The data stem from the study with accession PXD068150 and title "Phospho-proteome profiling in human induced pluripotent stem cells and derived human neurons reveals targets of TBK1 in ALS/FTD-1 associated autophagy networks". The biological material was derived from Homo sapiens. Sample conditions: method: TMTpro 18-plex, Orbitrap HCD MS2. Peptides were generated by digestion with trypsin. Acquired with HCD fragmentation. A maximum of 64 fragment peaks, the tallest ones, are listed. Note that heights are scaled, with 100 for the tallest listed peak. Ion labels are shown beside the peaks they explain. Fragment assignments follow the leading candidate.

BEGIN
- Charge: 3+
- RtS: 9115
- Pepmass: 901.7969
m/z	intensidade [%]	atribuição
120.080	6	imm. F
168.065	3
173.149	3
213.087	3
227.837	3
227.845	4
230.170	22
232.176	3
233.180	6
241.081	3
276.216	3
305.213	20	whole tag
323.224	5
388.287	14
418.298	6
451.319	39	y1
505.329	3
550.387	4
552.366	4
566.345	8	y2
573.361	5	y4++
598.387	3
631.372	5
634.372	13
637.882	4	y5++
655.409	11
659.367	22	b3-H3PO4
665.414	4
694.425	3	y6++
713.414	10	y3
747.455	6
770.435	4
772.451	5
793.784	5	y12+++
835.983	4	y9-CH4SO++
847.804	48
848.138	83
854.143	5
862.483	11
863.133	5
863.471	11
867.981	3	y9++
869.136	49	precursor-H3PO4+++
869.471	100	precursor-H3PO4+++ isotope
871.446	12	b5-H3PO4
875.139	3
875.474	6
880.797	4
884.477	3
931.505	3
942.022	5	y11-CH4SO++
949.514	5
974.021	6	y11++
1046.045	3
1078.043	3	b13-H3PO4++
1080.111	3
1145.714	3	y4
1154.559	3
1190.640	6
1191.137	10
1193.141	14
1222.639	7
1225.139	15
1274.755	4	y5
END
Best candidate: (+42.01)-S(+79.97)DK(+304.21)PDM(+15.99)AEIEK(+304.21)FDK(+304.21) (prob. 0.99)
Precursor mass error: -0.3 ppm; Intensity explained: 44%; Backbone bonds with an ion: 9 of 13; Neutral mass: 2702.369 Da